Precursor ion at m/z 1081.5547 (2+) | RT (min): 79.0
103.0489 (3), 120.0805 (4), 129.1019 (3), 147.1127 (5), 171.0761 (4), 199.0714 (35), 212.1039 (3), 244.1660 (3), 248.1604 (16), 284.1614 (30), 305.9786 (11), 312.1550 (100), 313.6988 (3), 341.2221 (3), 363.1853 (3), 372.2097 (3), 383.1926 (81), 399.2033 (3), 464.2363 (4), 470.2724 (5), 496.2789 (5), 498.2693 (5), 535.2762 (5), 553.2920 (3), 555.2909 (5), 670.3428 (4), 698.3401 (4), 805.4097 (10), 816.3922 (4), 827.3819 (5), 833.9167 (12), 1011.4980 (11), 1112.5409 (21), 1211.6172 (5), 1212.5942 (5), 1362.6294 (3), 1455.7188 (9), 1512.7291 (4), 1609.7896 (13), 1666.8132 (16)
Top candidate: [Delta:H(2)C(2)]-DGLALGPGPFVTALEYATDTK
Match probability: 90%
Other contenders: n/a
Modified residues: an acetaldehyde adduct on the N-terminus
Theoretical neutral mass: 2161.0943 Da
Matched intensity: 89%
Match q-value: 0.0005
From protein: Haloacid dehalogenase-like hydrolase domain-containing protein 2 (HDHD2, Q9H0R4)
Location: 153-173
Observed mass: 2161.095 Da
Stretches of unproven order: D1-G2, P9-F10, A13-L14
Marked peaks:
312.1550: b3
383.1926: b4
199.0714: b2
284.1614: a3
1112.5409: y10
248.1604: y2
1666.8132: y16
1609.7896: y15
833.9167: y16^2
1011.4980: y9
805.4097: y15^2
1455.7188: y13
1211.6172: y11
496.2789: b5
827.3819: y7
535.2762: y5
498.2693: internal-PGPFV
147.1127: y1
698.3401: y6
464.2363: y4
171.0761: a2
120.0805: immonium F
1512.7291: y14
399.2033: internal-PGPF
553.2920: b6
129.1019: y1-H2O
212.1039: internal-GPG
363.1853: y3

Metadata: Biological source: Homo sapiens. Proteins were cut into peptides with trypsin. Spectra from Q Exactive HF.